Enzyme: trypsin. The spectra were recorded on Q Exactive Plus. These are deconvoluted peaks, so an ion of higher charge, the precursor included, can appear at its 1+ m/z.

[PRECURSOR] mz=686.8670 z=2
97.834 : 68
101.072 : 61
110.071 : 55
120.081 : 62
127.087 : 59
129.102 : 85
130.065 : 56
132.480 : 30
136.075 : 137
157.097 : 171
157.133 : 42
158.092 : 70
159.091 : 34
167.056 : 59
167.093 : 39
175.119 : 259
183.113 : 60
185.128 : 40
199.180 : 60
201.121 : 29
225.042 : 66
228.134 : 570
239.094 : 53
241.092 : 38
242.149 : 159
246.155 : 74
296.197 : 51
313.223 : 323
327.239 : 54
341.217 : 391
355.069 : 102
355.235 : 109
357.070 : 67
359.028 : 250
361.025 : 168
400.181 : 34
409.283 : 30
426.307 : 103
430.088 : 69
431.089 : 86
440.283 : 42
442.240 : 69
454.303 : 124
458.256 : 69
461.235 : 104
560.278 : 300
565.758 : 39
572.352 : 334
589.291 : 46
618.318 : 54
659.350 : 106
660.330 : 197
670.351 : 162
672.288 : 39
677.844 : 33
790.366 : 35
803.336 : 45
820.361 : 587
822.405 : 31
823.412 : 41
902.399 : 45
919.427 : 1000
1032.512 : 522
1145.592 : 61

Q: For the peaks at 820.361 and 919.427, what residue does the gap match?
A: The match is valine (V): gap 99.066, residue mass 99.068.

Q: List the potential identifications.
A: VGALIVC[Carbamidomethyl]AQNAEK [99%]

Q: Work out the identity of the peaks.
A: {"101.072": "Imm-Q", "129.102": "a2", "157.097": "b2", "157.133": "internal AL-28", "185.128": "internal AL", "228.134": "b3", "242.149": "internal GAL", "313.223": "a4", "341.217": "b4", "355.235": "internal GALI", "426.307": "a5", "454.303": "b5", "461.235": "y4", "589.291": "y5", "660.330": "y6", "803.336": "y7-17", "820.361": "y7", "902.399": "y8-17", "919.427": "y8", "1032.512": "y9", "1145.592": "y10"}

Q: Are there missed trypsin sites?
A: Count: 0.

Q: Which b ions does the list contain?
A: b2, b3, b4 and b5.

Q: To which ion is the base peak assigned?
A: The peak at m/z 919.427 belongs to y8, i.e. the last 8 residues (VCAQNAEK), charge 1+.